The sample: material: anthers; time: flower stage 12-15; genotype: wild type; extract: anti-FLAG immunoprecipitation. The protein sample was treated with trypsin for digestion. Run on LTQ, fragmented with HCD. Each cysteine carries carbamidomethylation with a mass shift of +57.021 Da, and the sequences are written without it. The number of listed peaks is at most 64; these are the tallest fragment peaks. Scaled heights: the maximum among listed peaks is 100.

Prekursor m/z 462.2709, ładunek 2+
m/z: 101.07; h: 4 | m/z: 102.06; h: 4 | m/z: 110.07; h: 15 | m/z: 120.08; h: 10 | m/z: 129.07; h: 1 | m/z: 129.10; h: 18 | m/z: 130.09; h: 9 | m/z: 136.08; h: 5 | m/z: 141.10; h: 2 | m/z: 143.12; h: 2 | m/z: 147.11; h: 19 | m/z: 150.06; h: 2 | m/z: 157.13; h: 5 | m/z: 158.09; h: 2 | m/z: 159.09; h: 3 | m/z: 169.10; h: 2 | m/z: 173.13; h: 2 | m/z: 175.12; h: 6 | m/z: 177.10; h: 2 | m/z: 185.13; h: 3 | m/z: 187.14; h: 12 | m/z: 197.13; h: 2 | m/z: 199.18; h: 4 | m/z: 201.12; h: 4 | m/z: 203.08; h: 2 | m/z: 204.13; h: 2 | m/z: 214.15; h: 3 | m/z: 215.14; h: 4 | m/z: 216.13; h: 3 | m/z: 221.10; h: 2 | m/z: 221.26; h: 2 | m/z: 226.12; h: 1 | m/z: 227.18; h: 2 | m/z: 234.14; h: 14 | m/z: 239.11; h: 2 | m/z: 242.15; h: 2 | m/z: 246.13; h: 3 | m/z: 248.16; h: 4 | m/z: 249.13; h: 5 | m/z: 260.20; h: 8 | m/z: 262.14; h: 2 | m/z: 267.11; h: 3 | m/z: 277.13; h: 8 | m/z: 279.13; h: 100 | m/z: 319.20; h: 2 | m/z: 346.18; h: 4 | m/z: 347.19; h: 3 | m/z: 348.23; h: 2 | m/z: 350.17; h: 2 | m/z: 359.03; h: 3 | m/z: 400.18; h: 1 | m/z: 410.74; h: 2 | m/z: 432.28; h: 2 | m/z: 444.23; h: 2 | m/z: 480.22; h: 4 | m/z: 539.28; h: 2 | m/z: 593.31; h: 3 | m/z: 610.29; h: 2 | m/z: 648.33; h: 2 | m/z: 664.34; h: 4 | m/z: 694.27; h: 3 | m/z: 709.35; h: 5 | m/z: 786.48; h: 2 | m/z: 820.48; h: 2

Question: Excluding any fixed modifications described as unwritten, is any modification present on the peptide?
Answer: No, nothing to report.

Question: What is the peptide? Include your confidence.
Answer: HENVIALK (almost certain)

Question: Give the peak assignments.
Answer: 102.06 [immonium E], 110.07 [immonium H], 129.10 [y1-H2O], 130.09 [y1-NH3], 147.11 [y1], 239.11 [a2], 260.20 [y2], 267.11 [b2], 480.22 [b4], 593.31 [b5], 664.34 [b6], 786.48 [y7]